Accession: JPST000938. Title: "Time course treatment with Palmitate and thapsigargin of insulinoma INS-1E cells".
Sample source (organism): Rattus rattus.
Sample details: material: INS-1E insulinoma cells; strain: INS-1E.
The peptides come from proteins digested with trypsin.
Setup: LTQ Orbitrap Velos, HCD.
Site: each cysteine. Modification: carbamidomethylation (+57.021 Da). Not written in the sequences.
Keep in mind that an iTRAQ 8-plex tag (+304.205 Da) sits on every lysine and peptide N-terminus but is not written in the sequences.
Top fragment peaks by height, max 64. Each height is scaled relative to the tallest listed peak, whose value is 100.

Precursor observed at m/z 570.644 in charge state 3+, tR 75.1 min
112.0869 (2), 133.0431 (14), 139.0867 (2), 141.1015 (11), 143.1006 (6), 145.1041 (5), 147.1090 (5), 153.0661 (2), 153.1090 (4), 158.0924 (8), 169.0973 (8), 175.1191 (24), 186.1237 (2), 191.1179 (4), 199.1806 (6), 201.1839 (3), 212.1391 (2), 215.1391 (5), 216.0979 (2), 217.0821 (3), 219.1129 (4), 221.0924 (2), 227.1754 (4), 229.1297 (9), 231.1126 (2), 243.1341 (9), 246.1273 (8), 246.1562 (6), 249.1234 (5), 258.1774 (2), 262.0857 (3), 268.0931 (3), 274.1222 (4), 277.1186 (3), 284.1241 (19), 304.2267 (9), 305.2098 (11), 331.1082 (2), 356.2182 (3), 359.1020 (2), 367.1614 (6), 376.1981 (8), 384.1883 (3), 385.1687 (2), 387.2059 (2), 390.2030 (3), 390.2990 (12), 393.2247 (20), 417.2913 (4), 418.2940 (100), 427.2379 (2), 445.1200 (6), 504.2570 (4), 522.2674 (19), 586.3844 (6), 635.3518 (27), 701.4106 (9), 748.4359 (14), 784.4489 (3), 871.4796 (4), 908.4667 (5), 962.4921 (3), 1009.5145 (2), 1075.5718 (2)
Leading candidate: LPADTCLLEFAR
ID confidence: confident
Elemental formula: C69[13C]7H124N19[15N]O22S
Theoretical neutral mass: 1708.9125 Da
Explained intensity: 83%
Bond coverage: 10 of 11
Measured neutral mass: 1708.910 Da
Peaks accounted for:
112.0869	imm(R-NH3)
133.0431	imm(C(cam))
141.1015	int PA-CO
158.0924	y1-NH3
169.0973	int PA
175.1191	y1
191.1179	int FA-CO
199.1806	int LL-CO
215.1391	int LE-CO
217.0821	int DT
219.1129	int FA
227.1754	int LL
229.1297	y2-NH3
243.1341	int LE
246.1273	int CL-CO
246.1562	y2
249.1234	int EF-CO
262.0857	int TC
274.1222	int CL
277.1186	int EF
284.1241	int PAD
305.2098	intact tag
356.2182	int LLE
376.1981	y3-NH3
385.1687	int PADT
387.2059	int CLL
390.2030	int LEF
390.2990	a1
393.2247	y3
418.2940	b1
504.2570	y4-H2O
522.2674	y4
586.3844	b3
635.3518	y5
701.4106	b4
748.4359	y6
784.4489	b5-H2O
908.4667	y7
962.4921	b6
1009.5145	y8
1075.5718	b7